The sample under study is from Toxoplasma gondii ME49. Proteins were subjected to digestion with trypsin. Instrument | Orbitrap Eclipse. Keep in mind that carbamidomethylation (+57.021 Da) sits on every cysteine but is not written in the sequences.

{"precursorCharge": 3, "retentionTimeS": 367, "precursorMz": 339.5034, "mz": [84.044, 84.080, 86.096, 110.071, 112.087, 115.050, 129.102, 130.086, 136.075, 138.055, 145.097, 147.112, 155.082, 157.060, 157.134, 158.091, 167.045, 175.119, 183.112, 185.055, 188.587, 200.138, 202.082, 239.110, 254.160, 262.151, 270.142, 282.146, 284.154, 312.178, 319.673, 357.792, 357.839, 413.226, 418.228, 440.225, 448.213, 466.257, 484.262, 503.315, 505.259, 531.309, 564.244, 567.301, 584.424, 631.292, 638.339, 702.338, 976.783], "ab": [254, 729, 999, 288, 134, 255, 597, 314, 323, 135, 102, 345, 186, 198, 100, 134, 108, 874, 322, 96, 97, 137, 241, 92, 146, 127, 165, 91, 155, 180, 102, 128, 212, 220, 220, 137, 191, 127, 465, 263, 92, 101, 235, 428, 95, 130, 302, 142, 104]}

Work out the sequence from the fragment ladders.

The precursor sits at m/z 339.5034 with charge 3+, so the neutral mass is 1015.488 Da.

The y series goes from the C-terminus, and its starting value is water plus a proton (19.018):
y1 175.119: +156.101 = R
y2 312.178: +137.059 = H
y3 413.226: +101.048 = T
y4 484.262: +71.036 = A
y5 631.292: +147.030 = M(+15.99)
y6 702.338: +71.046 = A
Remainder from the last y ion to MH+: 314.16 = a mass that would fit K + W, or Q + W

That gives [314.16 Da]AM[Oxidation]ATHR; these steps do not settle the rest.

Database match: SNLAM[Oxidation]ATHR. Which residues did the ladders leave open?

314.16 Da is SNL, whose residues add up to 314.159.
Calculated mass 1015.487 Da; observed 1015.488 Da.

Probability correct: 99%
Fragment matches: 175.12 -> y1; 312.18 -> y2; 413.23 -> y3; 484.26 -> y4; 631.29 -> y5; 702.34 -> y6; 202.08 -> b2; 158.09 -> y1-NH3; 466.26 -> y4-H2O; 567.30 -> y5-CH4SO; 638.34 -> y6-CH4SO; 185.06 -> b2-NH3; 86.10 -> immonium L/I; 110.07 -> immonium H; 112.09 -> immonium R-NH3